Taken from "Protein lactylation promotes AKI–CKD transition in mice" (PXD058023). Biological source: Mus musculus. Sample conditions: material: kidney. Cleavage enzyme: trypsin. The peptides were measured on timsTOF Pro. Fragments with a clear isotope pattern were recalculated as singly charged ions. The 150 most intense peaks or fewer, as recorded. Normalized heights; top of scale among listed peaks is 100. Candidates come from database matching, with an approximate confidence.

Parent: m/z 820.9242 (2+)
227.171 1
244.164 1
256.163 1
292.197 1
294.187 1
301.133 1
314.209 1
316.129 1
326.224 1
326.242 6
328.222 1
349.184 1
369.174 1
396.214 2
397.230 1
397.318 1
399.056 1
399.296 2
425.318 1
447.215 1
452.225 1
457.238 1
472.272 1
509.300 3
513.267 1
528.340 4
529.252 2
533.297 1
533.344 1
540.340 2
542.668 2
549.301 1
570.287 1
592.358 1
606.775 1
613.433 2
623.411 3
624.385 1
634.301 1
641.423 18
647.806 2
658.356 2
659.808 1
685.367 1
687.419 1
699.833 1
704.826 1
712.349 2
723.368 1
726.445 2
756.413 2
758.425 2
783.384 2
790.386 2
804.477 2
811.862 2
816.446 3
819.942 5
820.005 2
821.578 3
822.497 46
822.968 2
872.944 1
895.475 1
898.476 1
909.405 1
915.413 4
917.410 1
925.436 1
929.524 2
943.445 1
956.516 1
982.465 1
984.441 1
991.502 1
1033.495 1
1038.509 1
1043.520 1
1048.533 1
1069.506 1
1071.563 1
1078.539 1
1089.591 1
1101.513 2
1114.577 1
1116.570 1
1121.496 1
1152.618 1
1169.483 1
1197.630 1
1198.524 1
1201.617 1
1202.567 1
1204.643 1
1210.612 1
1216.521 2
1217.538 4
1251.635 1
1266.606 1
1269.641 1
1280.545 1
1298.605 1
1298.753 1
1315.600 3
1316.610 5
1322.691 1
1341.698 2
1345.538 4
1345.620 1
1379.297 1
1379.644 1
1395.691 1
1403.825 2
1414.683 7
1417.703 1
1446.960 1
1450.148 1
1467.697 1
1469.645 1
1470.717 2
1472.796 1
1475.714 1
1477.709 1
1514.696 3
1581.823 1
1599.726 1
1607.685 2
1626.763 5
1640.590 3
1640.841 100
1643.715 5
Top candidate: LLVVDK(cm)ETDEFFK - low, 40%
Matched peaks: 294.19 -> y2, 326.24 -> b3, 397.32 -> a4, 425.32 -> b4, 540.34 -> b5, 570.29 -> y4, 726.45 -> b6, 915.41 -> y7, 956.52 -> b8, 1071.56 -> b9, 1101.51 -> y8, 1198.52 -> y9-H2O, 1216.52 -> y9, 1298.61 -> y10-NH3, 1315.60 -> y10, 1414.68 -> y11, 1477.71 -> b12-NH3, 1640.84 -> precursor